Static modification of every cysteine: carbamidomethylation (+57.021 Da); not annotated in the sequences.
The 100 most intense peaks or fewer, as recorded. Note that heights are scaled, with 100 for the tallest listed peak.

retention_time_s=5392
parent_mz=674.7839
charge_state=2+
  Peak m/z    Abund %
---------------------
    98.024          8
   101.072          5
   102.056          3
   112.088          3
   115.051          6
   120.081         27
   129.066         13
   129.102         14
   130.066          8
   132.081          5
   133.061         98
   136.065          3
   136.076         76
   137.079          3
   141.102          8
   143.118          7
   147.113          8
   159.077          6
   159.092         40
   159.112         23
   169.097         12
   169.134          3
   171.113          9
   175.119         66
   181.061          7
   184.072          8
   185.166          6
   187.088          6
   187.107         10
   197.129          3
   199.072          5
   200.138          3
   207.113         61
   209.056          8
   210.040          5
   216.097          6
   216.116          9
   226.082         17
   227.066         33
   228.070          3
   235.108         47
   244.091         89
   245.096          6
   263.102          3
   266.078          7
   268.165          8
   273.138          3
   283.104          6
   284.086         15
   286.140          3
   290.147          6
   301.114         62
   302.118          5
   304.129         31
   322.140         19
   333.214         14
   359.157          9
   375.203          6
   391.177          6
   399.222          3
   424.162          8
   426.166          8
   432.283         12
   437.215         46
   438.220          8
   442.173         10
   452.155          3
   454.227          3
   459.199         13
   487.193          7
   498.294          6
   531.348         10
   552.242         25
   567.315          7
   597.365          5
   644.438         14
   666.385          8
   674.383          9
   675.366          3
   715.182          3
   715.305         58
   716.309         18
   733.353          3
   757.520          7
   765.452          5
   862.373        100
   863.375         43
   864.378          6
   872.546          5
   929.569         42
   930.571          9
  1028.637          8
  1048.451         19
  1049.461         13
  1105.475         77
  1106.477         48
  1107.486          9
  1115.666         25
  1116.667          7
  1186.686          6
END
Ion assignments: 175.119 -> y1+ +R, 290.147 -> y2+ +D, 437.215 -> y3+ +F, 552.242 -> y4+ +D, 715.305 -> y5+ +Y, 862.373 -> y6+ +F, 1048.451 -> y7+ +W, 1105.475 -> y8+ +G, 244.091 -> b2+ +DQ, 301.114 -> b3+ +G, 487.193 -> b4+ +W, 226.082 -> b2-H2O+, 227.066 -> b2-NH3+, 283.104 -> b3-H2O+, 284.086 -> b3-NH3+, 216.097 -> a2+, 459.199 -> a4+, 263.102 -> int(DF), 391.177 -> int(GWF), 426.166 -> int(FYD), 101.072 -> imm(Q), 112.088 -> imm(R-NH3), 120.081 -> imm(F), 136.076 -> imm(Y), 159.092 -> imm(W), 137.079 -> imm(Y) 13C, 228.070 -> b2-NH3+ 13C, 245.096 -> b2+ 13C, 302.118 -> b3+ 13C, 438.220 -> y3+ 13C, 716.309 -> y5+ 13C, 863.375 -> y6+ 13C, 864.378 -> y6+ 13C2, 1049.461 -> y7+ 13C, 1106.477 -> y8+ 13C, 1107.486 -> y8+ 13C2
Match: DQGWFYDFDR (0.99)
Calculated monoisotopic mass: 1347.5520 Da
Error: +0.9 ppm
Cleavages seen: 8 of 9
Organism: Paracoccus denitrificans
Residues the ladder does not order: D1-Q2
Likely interfering peptide: YASVGDIIVVSVK, charge 2, m/z 675.39; its peaks: 147.113 -> y1+, 235.108 -> b2+, 322.140 -> b3+, 333.214 -> y3+, 432.283 -> y4+, 531.348 -> y5+, 644.438 -> y6+, 757.520 -> y7+, 872.546 -> y8+, 929.569 -> y9+, 1028.637 -> y10+, 1115.666 -> y11+

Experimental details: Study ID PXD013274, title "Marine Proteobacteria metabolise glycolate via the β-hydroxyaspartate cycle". Derived from Paracoccus denitrificans PD1222. The digestion used trypsin. The mass spectrometer used for acquisition was Q Exactive.